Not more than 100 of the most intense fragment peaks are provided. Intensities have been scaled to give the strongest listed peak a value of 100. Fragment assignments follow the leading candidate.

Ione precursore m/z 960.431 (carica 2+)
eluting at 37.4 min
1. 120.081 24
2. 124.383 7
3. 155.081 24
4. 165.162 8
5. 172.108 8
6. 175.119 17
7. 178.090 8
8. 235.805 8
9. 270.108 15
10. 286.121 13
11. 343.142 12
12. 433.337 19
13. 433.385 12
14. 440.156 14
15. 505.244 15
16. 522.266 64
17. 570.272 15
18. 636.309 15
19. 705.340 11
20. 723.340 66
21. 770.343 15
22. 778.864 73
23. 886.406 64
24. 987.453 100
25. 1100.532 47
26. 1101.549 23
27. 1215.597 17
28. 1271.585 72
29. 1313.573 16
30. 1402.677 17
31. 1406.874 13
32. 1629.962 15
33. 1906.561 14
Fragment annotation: y1 = 175.119, y4 = 522.266, y5 = 636.309, y6 = 723.340, y7 = 886.406, y8 = 987.453, y9 = 1100.532, y11 = 1271.585, y14++ = 778.864, y4-NH3 = 505.244, y6-H2O = 705.340, y14-NH3++ = 770.343, int. PG = 155.081, int. DPG = 270.108, int. PGM = 286.121, int. PGMG = 343.142, int. PGMGNL = 570.272, imm(F) = 120.081
Peptide matches:
- FTDPGMGNLTYSNPSYR: confident
Mods: none | Cleavages seen: 9 of 16 | Taxon: Homo sapiens | Stretches of unproven order: F1-D3, P4-M6, G7-N8, P14-Y16

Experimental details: Biological source: Homo sapiens. Protein cleavage by trypsin. Acquired with HCD fragmentation.